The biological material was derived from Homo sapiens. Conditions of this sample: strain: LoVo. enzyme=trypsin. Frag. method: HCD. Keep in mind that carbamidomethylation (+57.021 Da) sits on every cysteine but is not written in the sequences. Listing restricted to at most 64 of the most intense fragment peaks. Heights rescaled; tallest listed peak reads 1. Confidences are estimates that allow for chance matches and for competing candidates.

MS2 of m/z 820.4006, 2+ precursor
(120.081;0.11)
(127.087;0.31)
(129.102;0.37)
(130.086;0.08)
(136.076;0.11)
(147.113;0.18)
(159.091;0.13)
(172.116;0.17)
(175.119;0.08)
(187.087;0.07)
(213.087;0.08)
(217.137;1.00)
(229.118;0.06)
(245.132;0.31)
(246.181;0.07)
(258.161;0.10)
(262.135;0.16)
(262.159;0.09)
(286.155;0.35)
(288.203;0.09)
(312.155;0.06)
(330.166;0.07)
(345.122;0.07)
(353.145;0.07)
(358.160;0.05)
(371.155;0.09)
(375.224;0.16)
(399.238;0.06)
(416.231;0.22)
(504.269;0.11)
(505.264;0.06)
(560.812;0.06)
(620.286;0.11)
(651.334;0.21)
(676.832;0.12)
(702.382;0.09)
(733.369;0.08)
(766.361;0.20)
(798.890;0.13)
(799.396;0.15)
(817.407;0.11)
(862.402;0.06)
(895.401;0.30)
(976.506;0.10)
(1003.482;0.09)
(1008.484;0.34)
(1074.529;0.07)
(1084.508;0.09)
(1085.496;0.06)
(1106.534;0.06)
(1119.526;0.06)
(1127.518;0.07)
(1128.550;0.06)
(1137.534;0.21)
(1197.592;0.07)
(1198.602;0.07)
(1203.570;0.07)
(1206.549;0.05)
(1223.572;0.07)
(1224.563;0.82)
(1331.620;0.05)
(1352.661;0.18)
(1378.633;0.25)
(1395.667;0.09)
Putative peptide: (carb)-MIKSELEDFELDK - secure, 99%
Elemental formula: C71H114N16O26S
Mass error: +3.4 ppm
Bonds covered: 12 of 12
Annotation:
120.081 → immonium F
129.102 → y1-H2O
130.086 → y1-NH3
147.113 → y1
229.118 → int. LD
262.135 → y2
312.155 → int. SEL-H2O
330.166 → int. SEL
358.160 → int. LED
375.224 → y3
416.231 → b3
504.269 → y4
651.334 → y5
676.832 → y11^2+
733.369 → y12^2+
766.361 → y6
895.401 → y7
1008.484 → y8
1119.526 → y9-H2O
1137.534 → y9
1206.549 → y10-H2O
1224.563 → y10
1352.661 → y11
1378.633 → b11